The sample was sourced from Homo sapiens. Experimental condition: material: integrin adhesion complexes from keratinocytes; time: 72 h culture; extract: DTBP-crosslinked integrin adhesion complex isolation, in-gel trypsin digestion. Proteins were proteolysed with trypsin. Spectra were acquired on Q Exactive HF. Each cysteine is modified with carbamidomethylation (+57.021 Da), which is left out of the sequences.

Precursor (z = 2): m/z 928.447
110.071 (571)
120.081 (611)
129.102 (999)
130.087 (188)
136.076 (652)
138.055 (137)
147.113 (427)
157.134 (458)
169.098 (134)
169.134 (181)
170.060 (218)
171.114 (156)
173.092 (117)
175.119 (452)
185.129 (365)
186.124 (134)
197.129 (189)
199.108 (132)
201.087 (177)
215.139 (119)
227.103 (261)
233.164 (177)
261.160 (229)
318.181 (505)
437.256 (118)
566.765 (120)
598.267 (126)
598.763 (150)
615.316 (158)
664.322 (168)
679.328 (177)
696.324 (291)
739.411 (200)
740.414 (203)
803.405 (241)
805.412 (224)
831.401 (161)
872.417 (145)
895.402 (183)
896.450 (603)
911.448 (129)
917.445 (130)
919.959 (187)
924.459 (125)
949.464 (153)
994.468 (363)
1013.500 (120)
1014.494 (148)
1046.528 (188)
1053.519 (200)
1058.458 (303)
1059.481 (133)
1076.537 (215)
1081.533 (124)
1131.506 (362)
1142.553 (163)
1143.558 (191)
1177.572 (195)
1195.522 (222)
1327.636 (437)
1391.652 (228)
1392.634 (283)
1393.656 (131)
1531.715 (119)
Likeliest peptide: IFGFPVHYTDVSNM[Oxidation]GR
Estimated probability: 0.99
PTMs: oxidation on M14; Formula: C84H122N22O24S; Calculated monoisotopic mass: 1854.8723 Da; Share of listed intensity explained: 43%; Cleavages seen: 8 of 15; From protein: DNA (cytosine-5)-methyltransferase 3B (DNMT3B, Q9UBC3); Protein positions: 808-823; Protein's organism: Homo sapiens; Residues whose order the peaks leave open: I1-F2, P5-V6, T9-D10, V11-G15
Peaks accounted for: 175.119 -> y1+ +R; 679.328 -> y6+; 895.402 -> y8+ +TD; 1058.458 -> y9+ +Y; 1195.522 -> y10+ +H; 598.267 -> y10++; 1391.652 -> y12+ +PV; 696.324 -> y12++; 261.160 -> b2+ +IF; 318.181 -> b3+ +G; 1177.572 -> b10+; 831.401 -> y8-CH4SO+; 994.468 -> y9-CH4SO+; 1327.636 -> y12-CH4SO+; 664.322 -> y12-CH4SO++; 233.164 -> a2+; 896.450 -> p-CH4SO++; 110.071 -> immonium H; 120.081 -> immonium F; 136.076 -> immonium Y; 598.763 -> y10++ isotope